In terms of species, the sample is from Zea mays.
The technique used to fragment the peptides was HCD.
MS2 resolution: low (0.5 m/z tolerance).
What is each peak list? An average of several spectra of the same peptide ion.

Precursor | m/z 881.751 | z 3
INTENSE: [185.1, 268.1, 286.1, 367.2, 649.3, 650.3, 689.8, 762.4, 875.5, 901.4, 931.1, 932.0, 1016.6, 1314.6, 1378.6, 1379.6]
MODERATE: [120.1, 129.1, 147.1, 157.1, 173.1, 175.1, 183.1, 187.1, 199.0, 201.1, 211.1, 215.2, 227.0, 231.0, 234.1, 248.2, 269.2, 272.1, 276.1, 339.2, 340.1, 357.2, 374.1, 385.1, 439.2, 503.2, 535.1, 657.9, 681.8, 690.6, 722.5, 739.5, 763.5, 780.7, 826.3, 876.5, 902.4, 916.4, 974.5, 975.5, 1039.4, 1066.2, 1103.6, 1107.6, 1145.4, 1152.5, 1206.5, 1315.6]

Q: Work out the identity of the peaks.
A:
  147.1 y1 +K
  439.2 y3 +YE
  649.3 y5 +PL
  762.4 y6 +I
  875.5 y7 +I
  974.5 y8 +V
  1103.6 y9 +E
  1378.6 y11 +DC(+57.02)
  689.8 y11^2+
  535.1 b5
  268.1 b5^2+
  916.4 b8-NH3
  826.3 b15-H2O^2+
  248.2 a2
  276.1 y2 or b2
  120.1 imm F
  650.3 y5 M+1
  763.5 y6 M+1
  876.5 y7 M+1
  1379.6 y11 M+1

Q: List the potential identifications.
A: {"QFTGTHNFSTGSDC(+57.02)EVIIPLYEK": "confident"}